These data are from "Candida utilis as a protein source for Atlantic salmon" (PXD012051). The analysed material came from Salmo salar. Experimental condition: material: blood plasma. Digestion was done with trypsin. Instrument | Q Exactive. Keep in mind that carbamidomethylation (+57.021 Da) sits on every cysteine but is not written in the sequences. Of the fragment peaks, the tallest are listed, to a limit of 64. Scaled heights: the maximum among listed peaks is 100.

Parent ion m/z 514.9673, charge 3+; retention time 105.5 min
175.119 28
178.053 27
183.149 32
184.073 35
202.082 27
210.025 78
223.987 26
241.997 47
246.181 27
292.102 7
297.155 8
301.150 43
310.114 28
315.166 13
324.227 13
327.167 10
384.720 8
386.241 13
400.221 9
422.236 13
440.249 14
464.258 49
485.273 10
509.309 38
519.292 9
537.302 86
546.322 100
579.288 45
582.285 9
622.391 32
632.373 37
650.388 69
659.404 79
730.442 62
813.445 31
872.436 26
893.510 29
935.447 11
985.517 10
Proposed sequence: [Gln->pyro-Glu]-QSKPILYALSNVVK (prob. 99%)
Modifications: cyclisation to pyroglutamate on the N-terminus
Calculated monoisotopic mass: 1541.8817 Da
Share of listed intensity explained: 61%
Precursor neutral mass: 1541.880 Da
Residues the ladder does not order: Q1-K3, P4-I5, S10-V12, V13-K14
Ions assigned: 546.322 y5, 537.302 b5, 659.404 y6, 650.388 b6, 730.442 y7, 301.150 internal-SNV, 509.309 a5, 632.373 b6-H2O, 184.073 internal-SN-H2O, 622.391 a6, 813.445 b7, 893.510 y8, 246.181 y2, 202.082 internal-SN, 315.166 internal-LSN, 324.227 internal-PIL, 327.167 b3, 400.221 internal-SNVV, 519.292 b5-H2O, 297.155 internal-LSN-H2O